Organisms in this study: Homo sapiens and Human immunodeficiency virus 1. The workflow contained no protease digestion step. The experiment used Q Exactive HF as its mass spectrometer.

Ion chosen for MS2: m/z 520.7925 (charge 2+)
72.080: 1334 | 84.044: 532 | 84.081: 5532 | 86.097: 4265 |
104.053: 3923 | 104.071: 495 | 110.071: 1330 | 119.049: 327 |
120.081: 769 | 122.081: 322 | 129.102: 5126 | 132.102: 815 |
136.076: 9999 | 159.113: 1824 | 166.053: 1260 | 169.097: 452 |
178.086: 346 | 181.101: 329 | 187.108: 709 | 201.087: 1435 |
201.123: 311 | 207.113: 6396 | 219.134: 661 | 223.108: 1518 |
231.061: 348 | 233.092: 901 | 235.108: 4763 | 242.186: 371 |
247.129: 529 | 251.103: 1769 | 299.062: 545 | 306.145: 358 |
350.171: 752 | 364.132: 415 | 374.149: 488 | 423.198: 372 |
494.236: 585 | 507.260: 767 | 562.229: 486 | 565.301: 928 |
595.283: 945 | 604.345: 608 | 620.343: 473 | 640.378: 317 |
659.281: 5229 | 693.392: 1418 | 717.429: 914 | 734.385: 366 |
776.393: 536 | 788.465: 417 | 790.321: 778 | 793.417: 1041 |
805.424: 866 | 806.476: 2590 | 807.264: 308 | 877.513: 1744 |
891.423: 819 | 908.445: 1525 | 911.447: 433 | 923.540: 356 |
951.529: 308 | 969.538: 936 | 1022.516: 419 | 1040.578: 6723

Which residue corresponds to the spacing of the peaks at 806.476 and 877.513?
The distance between the peaks is 71.037, which fits the residue mass of alanine (A), 71.037.

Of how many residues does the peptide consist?
9 residues.

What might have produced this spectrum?
YAIKKFAEA
Match probability: 99%
Could also be: nothing close

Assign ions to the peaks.
84.04 [imm(E-H2O)], 84.08 [imm(K-NH3)], 86.10 [imm(L/I)], 120.08 [imm(F)], 136.08 [imm(Y)], 201.09 [y2-H2O], 207.11 [a2], 235.11 [b2], 565.30 [y5], 693.39 [y6], 788.47 [y7-H2O], 806.48 [y7], 877.51 [y8], 923.54 [a8], 951.53 [b8], 1040.58 [precursor]
Likely co-fragmented peptide: YAANLKNVM[Oxidation]/2 at m/z 520.27, with 166.05 [y1], 306.15 [b3], 507.26 [y4], 620.34 [y5], 734.39 [y6], 805.42 [y7]